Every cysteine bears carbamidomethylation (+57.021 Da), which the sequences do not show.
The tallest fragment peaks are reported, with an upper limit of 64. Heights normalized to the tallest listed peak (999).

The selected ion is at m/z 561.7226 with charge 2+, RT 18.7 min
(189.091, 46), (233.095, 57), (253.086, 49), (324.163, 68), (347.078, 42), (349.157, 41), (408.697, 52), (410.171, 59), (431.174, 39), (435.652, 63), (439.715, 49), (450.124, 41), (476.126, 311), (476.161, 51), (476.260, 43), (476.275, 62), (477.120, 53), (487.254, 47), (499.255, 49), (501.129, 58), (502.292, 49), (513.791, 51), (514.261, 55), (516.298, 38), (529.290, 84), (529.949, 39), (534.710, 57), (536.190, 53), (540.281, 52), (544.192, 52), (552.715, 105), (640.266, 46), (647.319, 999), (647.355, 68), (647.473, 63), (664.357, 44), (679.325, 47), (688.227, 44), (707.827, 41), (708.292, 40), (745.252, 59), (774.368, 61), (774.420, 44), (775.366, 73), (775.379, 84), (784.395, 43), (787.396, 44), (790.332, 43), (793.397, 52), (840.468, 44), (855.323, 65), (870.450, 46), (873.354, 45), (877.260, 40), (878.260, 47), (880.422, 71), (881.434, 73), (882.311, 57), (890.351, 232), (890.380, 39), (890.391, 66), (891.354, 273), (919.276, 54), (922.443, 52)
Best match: TMY[+79.9663]PGSCVK
Certainty: 90%
Mods: phosphorylation on Y3
Calculated mass: 1121.4287 Da
Precursor mass error: +1.8 ppm
Explained intensity: 36%
Backbone bonds with an ion: 3 of 8
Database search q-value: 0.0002
Protein match: A-kinase anchor protein 9 (AKAP9, Q99996)
Taxon: Homo sapiens
Fragment matches: 647.32 = y_6+, 324.16 = y_6++, 890.35 = y_7+, 233.10 = b_2+, 476.13 = b_3+, 877.26 = b_7+, 552.72 = prec-H2O++

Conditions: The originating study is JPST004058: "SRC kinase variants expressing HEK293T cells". Species of origin: Homo sapiens. Conditions of this sample: strain: HEK293T; material: cell lysate; extract: TiO2 phosphopeptide enrichment. The proteins were cleaved with trypsin.